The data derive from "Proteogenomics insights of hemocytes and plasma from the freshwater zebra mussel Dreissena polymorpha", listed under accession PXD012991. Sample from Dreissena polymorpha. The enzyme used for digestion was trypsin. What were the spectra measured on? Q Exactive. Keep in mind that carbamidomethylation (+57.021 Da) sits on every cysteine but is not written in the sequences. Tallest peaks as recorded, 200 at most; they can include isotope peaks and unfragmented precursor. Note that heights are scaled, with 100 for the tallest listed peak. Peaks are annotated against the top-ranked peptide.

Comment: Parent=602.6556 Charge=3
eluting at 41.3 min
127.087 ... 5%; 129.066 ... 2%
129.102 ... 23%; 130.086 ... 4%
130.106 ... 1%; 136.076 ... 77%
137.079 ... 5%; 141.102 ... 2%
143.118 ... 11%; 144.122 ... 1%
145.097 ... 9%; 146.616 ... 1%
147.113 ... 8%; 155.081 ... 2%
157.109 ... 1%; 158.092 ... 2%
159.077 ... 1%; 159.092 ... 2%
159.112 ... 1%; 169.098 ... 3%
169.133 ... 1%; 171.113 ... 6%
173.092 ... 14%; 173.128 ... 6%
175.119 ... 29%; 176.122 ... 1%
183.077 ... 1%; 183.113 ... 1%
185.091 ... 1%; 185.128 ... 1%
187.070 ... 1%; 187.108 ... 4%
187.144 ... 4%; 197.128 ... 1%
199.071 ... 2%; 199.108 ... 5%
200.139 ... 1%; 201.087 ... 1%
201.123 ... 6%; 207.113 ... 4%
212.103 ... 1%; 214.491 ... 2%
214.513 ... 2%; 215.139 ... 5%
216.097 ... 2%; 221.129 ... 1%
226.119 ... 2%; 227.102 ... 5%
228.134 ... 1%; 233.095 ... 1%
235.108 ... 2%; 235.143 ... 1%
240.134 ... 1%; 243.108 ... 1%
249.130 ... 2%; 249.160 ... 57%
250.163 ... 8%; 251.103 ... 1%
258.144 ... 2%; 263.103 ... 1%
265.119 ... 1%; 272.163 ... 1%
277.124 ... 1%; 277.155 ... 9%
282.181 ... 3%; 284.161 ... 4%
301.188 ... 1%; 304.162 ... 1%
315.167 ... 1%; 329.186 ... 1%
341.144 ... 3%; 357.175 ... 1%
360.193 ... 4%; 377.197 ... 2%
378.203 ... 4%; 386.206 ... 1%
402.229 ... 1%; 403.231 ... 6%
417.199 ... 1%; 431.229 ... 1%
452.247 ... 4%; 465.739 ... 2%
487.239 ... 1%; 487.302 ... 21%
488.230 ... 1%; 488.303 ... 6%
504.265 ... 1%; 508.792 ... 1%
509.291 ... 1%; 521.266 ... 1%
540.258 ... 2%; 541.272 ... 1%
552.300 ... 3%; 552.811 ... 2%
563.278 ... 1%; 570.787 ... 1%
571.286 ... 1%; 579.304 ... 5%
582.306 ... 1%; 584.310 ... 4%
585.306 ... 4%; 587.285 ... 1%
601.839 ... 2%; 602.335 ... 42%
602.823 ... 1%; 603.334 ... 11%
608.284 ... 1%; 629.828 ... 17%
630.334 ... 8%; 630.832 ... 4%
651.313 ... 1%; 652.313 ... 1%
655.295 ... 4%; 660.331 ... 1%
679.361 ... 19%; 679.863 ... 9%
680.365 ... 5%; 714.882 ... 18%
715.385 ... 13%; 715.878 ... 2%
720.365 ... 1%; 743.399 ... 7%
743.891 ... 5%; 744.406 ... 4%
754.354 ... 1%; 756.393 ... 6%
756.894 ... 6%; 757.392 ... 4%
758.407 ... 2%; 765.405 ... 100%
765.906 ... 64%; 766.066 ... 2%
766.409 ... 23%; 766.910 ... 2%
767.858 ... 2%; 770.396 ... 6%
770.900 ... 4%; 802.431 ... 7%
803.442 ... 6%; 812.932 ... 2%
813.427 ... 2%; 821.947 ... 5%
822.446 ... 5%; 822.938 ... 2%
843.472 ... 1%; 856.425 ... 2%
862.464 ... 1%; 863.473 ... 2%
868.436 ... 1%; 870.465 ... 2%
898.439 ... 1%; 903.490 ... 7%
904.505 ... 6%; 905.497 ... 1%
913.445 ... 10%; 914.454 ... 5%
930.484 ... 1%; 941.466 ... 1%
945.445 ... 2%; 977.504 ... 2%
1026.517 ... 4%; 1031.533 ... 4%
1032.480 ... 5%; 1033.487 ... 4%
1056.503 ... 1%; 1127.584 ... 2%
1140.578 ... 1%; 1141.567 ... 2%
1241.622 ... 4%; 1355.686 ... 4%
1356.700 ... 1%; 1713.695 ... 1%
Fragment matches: {"175.119": "y1 +R", "304.162": "y2 +E", "403.231": "y3 +V", "660.331": "y5 +QE", "930.484": "y8 +GGR", "465.739": "y8^2", "579.304": "y10^2 +NI", "629.828": "y11^2 +T", "679.361": "y12^2 +V", "714.882": "y13^2 +A", "765.405": "y14^2 +T", "821.947": "y15^2 +I", "277.155": "b2 +YI", "378.203": "b3 +T", "157.109": "y1-18", "158.092": "y1-17", "386.206": "y3-17", "856.425": "y7-17", "913.445": "y8-17", "1140.578": "y10-17", "570.787": "y10-17^2", "1241.622": "y11-17", "756.393": "y14-18^2", "756.894": "y14-17^2", "813.427": "y15-17^2", "360.193": "b3-18", "431.229": "b4-18", "249.160": "a2", "143.118": "internal AV-28", "145.097": "internal TA-28", "155.081": "internal TA-18", "171.113": "internal AV", "173.092": "internal TA", "173.128": "internal VT-28", "183.113": "internal VT-18", "187.144": "internal IT-28", "197.128": "internal IT-18", "200.139": "internal NI-28", "201.123": "internal VT", "215.139": "internal IT", "216.097": "internal TN", "228.134": "internal NI", "272.163": "internal TAV", "315.167": "internal VTN", "357.175": "internal QEV", "136.076": "Y immonium", "137.079": "Y immonium iso1", "144.122": "internal AV-28 iso1", "176.122": "y1 iso1", "250.163": "a2 iso1", "571.286": "y10-17^2 iso1", "630.334": "y11^2 iso1", "630.832": "y11^2 iso2", "679.863": "y12^2 iso1", "680.365": "y12^2 iso2", "715.385": "y13^2 iso1", "757.392": "y14-17^2 iso1", "765.906": "y14^2 iso1", "766.409": "y14^2 iso2", "766.910": "y14^2 iso3", "822.446": "y15^2 iso1", "914.454": "y8-17 iso1"}
Best match: YITAVTNIGGRQEVER
Match confidence: firm
Modified residues: none
Molecular formula: C77H128N24O26
Error: +1.0 ppm
Bonds covered: 11 of 15
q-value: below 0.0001
Residues whose order the peaks leave open: N7-I8, G9-R11, Q12-E13